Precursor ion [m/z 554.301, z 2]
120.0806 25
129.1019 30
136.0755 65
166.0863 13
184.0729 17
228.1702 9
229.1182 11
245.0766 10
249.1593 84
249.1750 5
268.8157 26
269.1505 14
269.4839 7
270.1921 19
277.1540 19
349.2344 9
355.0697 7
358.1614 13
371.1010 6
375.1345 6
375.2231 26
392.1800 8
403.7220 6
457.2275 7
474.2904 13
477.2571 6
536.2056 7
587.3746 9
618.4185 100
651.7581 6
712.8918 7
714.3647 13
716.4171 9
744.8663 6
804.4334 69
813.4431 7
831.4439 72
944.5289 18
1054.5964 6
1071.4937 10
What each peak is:
| m/z | ion |
|---|---|
| 136.08 | imm(Y) |
| 228.17 | int(VK) |
| 229.12 | y2-H2O |
| 245.08 | int(DE) |
| 249.16 | a2 |
| 277.15 | b2 |
| 358.16 | int(LDE) |
| 375.22 | y3 |
| 392.18 | b3 |
| 457.23 | int(DEIV) |
| 474.29 | y4 |
| 587.37 | y5 |
| 716.42 | y6 |
| 831.44 | y7 |
| 944.53 | y8 |
Top hit: YLDEIVKEV
Confidence: 99%
Not ruled out: none close
Mods: none; Elemental formula: C51H82N10O17; Bond coverage: 6 of 8; Organism: Homo sapiens; Measured neutral mass: 1106.587 Da; Order not fixed by the main ion series: K7-V9

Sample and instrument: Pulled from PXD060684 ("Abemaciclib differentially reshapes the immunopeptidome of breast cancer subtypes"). The material is from Homo sapiens. Experimental condition: strain: CAMA-1; material: cell line; health: breast adenocarcinoma (HR+); treatment: abemaciclib. No digest: the peptides were measured without adding a protease. For these measurements the instrument was LTQ FT.